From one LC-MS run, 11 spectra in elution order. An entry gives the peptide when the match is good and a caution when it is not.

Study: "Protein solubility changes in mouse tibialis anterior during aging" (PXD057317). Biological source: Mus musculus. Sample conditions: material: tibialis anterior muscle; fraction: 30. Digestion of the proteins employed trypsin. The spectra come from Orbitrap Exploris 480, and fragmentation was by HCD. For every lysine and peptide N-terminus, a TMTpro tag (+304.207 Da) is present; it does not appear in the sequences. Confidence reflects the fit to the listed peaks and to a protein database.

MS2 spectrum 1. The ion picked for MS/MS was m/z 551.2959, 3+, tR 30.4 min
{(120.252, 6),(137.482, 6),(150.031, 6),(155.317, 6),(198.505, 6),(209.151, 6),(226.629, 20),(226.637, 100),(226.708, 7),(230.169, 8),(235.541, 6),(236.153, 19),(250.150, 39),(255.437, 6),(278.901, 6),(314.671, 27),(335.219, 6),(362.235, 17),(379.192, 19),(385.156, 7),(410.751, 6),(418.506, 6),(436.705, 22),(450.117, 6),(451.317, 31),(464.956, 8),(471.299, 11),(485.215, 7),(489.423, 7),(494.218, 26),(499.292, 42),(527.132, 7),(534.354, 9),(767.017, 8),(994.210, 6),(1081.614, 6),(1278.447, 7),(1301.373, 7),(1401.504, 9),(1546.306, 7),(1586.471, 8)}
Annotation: y1 at 451.32, b1 at 362.24, b2 at 499.29, b2^2+ at 250.15, b3^2+ at 314.67, b4^2+ at 379.19, b5^2+ at 436.71, b6^2+ at 494.22, y2-H2O at 534.35, b6-H2O^2+ at 485.22, a2 at 471.30
Ranked matches:
- GHEEDDITK - 95%
Neutral mass: 1650.866 Da

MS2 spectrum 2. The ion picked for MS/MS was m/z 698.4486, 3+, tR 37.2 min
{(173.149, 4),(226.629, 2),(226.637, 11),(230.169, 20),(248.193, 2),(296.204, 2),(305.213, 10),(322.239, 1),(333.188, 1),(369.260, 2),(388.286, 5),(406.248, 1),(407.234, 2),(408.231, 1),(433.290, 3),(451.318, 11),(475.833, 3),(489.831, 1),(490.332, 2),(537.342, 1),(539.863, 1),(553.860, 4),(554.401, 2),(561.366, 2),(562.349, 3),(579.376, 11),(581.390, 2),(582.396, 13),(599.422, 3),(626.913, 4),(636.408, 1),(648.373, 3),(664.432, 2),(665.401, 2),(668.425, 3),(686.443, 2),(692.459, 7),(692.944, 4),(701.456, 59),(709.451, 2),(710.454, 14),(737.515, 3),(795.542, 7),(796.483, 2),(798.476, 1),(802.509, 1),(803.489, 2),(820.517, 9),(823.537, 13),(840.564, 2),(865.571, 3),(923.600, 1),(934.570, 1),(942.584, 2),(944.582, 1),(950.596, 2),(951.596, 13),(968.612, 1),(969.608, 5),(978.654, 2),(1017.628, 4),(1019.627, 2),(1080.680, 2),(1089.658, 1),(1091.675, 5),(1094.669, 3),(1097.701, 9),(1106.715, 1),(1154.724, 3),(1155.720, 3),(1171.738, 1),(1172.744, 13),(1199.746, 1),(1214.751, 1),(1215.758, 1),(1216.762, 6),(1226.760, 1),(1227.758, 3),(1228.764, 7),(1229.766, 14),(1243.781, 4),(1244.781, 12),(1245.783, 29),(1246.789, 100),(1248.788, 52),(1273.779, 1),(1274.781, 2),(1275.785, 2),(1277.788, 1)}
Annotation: no assignments
Ranked matches: no reliable match
Neutral mass: 2092.324 Da

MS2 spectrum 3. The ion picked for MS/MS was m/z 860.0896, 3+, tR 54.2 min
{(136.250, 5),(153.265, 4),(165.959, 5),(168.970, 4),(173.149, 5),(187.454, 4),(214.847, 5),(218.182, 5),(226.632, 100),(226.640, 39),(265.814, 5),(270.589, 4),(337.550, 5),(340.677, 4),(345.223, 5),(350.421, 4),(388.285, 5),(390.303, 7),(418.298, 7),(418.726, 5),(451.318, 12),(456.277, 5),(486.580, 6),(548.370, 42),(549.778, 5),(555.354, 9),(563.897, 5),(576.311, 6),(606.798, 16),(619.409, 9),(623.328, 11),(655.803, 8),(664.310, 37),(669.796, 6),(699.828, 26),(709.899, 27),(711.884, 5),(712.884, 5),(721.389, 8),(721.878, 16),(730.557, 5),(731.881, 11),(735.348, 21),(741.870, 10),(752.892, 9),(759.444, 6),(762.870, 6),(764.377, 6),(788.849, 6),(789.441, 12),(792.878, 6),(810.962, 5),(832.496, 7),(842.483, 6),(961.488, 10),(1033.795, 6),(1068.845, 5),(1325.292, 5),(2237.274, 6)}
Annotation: y1 at 451.32, y2 at 548.37, y3 at 619.41, b4 at 789.44, b6 at 961.49, b7^2+ at 549.78, b8^2+ at 606.80, b9^2+ at 664.31, b10^2+ at 699.83, b11^2+ at 735.35, b9-NH3^2+ at 655.80
Ranked matches:
- QNLEGDHNDAAMETEAPK - 99%
Neutral mass: 2577.247 Da

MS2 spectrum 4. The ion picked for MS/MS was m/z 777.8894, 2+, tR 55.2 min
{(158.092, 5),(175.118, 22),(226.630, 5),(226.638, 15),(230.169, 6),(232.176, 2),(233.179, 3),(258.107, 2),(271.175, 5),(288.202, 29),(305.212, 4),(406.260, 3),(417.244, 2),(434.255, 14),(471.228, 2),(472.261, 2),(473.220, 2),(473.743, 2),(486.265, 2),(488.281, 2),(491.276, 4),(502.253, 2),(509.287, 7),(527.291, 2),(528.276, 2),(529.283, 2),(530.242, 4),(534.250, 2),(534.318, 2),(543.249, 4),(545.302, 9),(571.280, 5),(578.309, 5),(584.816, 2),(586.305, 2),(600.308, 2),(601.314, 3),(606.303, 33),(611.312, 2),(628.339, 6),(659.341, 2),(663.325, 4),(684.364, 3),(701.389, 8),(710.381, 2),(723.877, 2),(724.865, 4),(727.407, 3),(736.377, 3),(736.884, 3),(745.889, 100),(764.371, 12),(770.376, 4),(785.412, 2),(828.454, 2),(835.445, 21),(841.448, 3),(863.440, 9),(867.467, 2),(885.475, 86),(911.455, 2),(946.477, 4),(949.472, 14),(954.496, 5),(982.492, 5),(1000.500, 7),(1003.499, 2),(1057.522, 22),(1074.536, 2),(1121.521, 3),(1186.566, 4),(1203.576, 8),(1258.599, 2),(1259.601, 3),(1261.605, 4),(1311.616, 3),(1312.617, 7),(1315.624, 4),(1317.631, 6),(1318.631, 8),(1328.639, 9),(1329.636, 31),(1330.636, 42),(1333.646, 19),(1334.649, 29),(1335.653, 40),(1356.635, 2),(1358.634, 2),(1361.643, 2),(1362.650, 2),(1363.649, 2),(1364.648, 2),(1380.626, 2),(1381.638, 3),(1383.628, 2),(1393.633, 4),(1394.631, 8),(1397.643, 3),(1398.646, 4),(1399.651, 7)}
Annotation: y1 at 175.12, y2 at 288.20, y4 at 488.28, y9 at 1121.52, b1 at 434.26, y1-NH3 at 158.09, y2-NH3 at 271.18, y9-CH4SO at 1057.52, b6-CH4SO at 1003.50, b8-CH4SO at 1203.58, b9-H2O at 1362.65, a1 at 406.26, a2 at 534.32, parent-CH4SO^2+ at 745.89, tag ion at 305.21, b9-H2O isotope at 1363.65, b9-H2O 2nd isotope at 1364.65
Ranked matches:
- EQQTEM[Oxidation]EAIR - 60%
- anything else - 40%
Neutral mass: 1553.764 Da

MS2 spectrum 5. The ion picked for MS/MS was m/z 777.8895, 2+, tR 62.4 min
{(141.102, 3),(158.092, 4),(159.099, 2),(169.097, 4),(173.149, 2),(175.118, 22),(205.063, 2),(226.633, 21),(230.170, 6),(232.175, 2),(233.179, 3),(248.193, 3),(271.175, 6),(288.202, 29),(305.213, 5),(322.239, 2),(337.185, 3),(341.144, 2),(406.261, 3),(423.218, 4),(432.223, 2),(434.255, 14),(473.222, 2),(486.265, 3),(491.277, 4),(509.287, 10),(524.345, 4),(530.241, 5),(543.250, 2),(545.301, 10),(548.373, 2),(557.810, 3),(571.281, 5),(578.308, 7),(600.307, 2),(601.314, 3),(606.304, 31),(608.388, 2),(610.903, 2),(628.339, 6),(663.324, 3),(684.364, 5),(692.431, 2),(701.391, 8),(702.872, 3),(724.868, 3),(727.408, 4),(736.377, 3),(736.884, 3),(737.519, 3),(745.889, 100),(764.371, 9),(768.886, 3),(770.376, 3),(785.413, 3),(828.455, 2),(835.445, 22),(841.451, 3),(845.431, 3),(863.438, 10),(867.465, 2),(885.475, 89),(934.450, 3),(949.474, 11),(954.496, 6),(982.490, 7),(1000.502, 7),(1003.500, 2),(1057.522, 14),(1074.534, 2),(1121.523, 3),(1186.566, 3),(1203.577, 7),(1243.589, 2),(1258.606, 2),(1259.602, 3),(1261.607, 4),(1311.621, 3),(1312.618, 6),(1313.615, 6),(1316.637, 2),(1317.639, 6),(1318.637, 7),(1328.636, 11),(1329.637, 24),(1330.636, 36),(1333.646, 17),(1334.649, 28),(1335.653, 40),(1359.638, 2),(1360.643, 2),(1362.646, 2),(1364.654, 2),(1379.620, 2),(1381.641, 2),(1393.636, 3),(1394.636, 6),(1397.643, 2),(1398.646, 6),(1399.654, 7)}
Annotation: y1 at 175.12, y2 at 288.20, y9 at 1121.52, b1 at 434.26, y1-NH3 at 158.09, y2-NH3 at 271.18, y9-CH4SO at 1057.52, b6-CH4SO at 1003.50, b8-CH4SO at 1203.58, b9-H2O at 1362.65, a1 at 406.26, parent-CH4SO^2+ at 745.89, parent-H2O^2+ at 768.89, tag ion at 305.21
Ranked matches:
- EQQTEM[Oxidation]EAIR - 35%
- anything else - 65%
Neutral mass: 1553.764 Da

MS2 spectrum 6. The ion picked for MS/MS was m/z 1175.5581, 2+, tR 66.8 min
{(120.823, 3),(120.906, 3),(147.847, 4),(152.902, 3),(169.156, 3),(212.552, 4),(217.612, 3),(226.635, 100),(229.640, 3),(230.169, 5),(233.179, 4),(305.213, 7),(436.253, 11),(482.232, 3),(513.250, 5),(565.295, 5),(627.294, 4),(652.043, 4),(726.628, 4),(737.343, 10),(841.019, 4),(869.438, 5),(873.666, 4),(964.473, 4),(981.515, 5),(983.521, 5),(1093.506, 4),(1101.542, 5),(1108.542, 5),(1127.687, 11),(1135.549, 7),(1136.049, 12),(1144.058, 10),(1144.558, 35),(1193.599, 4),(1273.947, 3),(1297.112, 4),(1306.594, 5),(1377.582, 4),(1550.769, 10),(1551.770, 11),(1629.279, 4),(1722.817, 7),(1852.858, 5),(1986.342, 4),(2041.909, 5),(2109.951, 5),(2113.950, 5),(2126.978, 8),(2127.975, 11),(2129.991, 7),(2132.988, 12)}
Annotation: y4 at 513.25, y5 at 627.29, y8 at 981.52, b1 at 436.25, b2 at 565.30, b4 at 737.34, b6 at 964.47, b7 at 1093.51, y10-CH4SO at 1193.60, tag ion at 305.21
Ranked matches:
- MEGDLNEM[Oxidation]EIQLNHSNR - 90%
Neutral mass: 2349.102 Da

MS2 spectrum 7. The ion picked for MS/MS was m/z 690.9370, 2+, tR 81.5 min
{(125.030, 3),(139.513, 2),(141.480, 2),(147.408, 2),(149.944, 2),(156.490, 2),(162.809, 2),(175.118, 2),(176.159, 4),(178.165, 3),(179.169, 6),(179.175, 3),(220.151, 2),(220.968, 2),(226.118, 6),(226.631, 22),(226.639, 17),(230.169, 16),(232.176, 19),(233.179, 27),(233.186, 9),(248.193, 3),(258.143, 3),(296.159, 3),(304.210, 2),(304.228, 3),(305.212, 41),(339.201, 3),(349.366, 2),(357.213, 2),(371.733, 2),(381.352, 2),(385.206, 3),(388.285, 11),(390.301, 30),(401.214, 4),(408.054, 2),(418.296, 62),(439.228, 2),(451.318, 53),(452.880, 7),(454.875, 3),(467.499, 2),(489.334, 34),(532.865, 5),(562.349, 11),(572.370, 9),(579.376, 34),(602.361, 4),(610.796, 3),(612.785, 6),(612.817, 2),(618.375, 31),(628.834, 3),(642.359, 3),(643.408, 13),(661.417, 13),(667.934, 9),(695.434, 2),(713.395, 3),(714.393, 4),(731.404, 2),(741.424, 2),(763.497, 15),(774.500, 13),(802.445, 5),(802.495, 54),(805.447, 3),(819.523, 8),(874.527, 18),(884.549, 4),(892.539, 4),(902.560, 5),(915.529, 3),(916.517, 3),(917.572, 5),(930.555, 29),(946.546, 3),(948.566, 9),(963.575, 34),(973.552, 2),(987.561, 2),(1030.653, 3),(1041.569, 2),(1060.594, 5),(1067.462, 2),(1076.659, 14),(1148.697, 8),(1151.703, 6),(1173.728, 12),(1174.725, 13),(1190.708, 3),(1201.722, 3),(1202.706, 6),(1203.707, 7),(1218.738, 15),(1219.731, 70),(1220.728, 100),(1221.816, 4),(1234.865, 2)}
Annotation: no assignments
Ranked matches: unassigned
Neutral mass: 1379.859 Da

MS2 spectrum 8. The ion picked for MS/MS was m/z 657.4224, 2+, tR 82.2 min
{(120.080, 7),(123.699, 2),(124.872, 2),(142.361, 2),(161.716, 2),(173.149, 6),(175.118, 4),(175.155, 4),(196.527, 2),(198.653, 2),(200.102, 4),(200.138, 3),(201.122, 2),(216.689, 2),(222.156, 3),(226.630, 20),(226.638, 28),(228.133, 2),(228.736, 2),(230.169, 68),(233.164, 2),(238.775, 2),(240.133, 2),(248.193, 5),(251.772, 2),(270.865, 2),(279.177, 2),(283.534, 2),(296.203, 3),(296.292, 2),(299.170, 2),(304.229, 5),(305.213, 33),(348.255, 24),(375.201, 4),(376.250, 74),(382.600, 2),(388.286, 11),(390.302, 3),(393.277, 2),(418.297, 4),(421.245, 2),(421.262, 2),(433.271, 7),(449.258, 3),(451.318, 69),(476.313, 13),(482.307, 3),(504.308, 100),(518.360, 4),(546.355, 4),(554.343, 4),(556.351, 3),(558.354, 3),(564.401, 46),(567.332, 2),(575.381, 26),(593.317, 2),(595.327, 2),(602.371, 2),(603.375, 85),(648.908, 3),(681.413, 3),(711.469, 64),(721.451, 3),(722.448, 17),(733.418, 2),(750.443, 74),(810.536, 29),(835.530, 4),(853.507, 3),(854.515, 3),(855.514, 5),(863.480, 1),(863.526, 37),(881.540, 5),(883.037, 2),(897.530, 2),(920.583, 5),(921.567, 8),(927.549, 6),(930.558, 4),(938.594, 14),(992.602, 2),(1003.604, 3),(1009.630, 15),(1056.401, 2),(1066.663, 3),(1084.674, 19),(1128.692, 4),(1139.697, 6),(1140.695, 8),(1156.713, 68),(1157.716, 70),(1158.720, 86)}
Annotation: y1 at 451.32, y2 at 564.40, y3 at 711.47, y6 at 938.59, b1 at 376.25, b2 at 433.27, b3 at 546.36, b4 at 603.38, b5 at 750.44, b6 at 863.53, y6-NH3 at 921.57, a1 at 348.26, a3 at 518.36, a4 at 575.38, a5 at 722.45, a6 at 835.53, parent-NH3^2+ at 648.91, internal GLG at 228.13, internal GLGF at 375.20, F immonium at 120.08, tag ion at 305.21
Ranked matches:
- AGLGFLK - 25%
- anything else - 75%
Neutral mass: 1312.830 Da

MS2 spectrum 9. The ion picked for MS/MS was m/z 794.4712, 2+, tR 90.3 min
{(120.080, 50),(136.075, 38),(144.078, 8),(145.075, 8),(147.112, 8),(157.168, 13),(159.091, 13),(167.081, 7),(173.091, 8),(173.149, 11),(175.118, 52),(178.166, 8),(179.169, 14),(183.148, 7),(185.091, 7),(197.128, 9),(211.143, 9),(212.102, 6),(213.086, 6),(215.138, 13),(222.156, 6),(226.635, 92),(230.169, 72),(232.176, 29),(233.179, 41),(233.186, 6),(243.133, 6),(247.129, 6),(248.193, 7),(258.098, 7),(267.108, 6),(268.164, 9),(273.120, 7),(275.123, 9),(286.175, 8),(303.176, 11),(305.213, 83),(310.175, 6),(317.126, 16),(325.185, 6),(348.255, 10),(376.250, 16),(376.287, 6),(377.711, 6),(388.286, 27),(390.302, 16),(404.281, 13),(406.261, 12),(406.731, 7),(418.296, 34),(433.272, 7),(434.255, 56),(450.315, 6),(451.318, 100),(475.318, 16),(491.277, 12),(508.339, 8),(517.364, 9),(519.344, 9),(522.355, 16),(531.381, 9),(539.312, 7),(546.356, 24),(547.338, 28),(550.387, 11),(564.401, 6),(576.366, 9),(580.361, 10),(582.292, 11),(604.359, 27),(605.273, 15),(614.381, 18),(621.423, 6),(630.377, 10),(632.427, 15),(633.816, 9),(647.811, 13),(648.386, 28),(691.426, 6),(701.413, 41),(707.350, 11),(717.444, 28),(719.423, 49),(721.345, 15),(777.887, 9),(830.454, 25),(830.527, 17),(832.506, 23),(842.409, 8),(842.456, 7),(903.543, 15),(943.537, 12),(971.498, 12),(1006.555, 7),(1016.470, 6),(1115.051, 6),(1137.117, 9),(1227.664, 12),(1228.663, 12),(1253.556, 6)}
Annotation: y1 at 451.32, y2 at 522.36, b1 at 434.26, b2 at 547.34, b3 at 604.36, b4 at 717.44, a1 at 406.26, a2 at 519.34, a3 at 576.37, Y immonium at 136.08, W immonium at 159.09, tag ion at 305.21
Ranked matches:
- EIGLWYAK - 85%
- anything else - 15%
Neutral mass: 1586.928 Da

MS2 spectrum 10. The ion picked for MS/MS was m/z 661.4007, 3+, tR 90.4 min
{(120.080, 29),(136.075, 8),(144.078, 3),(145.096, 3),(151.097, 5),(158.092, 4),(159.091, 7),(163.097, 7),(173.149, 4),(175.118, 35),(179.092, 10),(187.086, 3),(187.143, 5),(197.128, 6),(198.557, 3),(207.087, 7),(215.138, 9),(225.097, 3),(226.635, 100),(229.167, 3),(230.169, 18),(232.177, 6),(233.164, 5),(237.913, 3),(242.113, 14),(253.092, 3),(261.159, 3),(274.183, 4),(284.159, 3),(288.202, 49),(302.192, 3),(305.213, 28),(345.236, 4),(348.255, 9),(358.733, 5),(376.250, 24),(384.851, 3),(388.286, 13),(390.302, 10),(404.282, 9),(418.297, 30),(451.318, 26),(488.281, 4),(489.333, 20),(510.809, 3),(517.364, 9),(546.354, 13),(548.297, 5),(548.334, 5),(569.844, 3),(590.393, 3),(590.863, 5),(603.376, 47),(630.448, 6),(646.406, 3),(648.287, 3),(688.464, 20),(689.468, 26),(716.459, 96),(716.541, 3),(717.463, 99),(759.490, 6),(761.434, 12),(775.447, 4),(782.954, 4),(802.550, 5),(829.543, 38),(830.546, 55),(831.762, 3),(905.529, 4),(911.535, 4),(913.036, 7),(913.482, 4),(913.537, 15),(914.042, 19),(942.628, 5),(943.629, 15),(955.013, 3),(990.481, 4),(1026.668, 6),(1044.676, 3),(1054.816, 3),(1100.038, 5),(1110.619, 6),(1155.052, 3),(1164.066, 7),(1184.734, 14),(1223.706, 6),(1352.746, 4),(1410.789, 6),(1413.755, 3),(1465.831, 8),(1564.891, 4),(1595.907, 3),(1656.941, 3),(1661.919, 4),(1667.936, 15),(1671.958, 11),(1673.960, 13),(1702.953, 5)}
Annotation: y1 at 451.32, y7 at 1110.62, y8 at 1223.71, y9 at 1352.75, y10 at 1465.83, y11 at 1564.89, y11^2+ at 782.95, b1 at 418.30, b2 at 517.36, b3 at 630.45, b4 at 759.49, y2-NH3 at 590.39, y3-NH3^2+ at 345.24, a1 at 390.30, tag ion at 305.21
Ranked matches:
- LVLELSGEMVRK - 70%
- anything else - 30%
Neutral mass: 1981.180 Da

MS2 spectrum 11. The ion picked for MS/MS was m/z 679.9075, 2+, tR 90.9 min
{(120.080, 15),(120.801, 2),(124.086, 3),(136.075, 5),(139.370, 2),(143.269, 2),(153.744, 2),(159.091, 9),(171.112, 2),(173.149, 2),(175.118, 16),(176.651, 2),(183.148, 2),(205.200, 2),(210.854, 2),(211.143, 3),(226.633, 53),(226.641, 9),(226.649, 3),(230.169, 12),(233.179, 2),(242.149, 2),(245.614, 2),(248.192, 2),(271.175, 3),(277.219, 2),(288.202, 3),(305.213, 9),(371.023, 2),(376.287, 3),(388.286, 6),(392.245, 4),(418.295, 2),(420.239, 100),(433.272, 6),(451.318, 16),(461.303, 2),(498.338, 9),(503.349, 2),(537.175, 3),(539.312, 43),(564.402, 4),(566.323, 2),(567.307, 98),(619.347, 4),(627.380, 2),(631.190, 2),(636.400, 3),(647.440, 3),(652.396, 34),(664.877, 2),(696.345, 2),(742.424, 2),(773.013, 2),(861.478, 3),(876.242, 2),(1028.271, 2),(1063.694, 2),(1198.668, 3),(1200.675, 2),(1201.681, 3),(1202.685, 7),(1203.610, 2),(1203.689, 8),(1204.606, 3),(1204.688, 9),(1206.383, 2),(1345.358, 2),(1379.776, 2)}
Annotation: y1 at 175.12, y2 at 288.20, y4 at 498.34, y5 at 627.38, b1 at 433.27, b2 at 619.35, b4 at 861.48, y2-NH3 at 271.18, W immonium at 159.09, tag ion at 305.21
Ranked matches:
- QWLEPLLR - 80%
- anything else - 20%
Neutral mass: 1357.800 Da